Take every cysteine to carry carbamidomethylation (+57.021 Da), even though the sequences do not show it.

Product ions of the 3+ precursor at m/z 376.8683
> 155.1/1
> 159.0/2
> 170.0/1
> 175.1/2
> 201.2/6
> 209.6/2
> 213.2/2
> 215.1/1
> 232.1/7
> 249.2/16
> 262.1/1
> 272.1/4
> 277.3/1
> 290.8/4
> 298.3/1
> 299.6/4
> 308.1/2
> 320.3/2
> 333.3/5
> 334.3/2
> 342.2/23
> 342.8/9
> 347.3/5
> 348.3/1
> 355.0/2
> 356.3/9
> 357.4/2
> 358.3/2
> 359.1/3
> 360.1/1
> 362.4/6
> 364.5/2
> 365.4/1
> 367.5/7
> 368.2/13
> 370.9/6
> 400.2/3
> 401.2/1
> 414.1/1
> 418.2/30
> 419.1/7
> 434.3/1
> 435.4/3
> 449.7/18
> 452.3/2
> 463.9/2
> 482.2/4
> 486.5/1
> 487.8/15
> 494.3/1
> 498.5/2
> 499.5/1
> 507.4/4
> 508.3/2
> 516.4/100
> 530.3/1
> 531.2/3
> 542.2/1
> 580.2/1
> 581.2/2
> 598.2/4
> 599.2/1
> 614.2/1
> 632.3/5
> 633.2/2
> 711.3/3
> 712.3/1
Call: PGARDTLWGR
Reliability: near certain
Mods: none
Chemical formula: C49H77N17O14
Mass error: -0.5 ppm
Intensity explained: 60%
Cleavages seen: 6 of 9
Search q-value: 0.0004
Cleavage: one end was not made by the enzyme
Order not shown by the fragments: A3-D5, G9-R10
Peak identities: 232.1 is y2, 249.2 is b5²⁺, 299.6 is b6²⁺, 356.3 is b7²⁺, 400.2 is y3-H2O, 418.2 is y3, 419.1 is y3 isotope, 449.7 is b8²⁺, 487.8 is y8²⁺, 516.4 is y9²⁺, 531.2 is y4, 598.2 is b6, 599.2 is b6 isotope, 632.3 is y5, 633.2 is y5 isotope, 711.3 is b7, 712.3 is b7 isotope

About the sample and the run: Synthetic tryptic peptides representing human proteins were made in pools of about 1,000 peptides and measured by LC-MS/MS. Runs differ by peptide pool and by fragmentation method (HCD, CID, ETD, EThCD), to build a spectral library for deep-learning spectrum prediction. Experimental condition: run type: standard; material: synthetic tryptic peptide pool. For these measurements the instrument was Orbitrap Fusion ETD and fragmentation was done by CID. Fragment m/z values are accurate only to about 0.5. Sample: chemically synthesised peptides.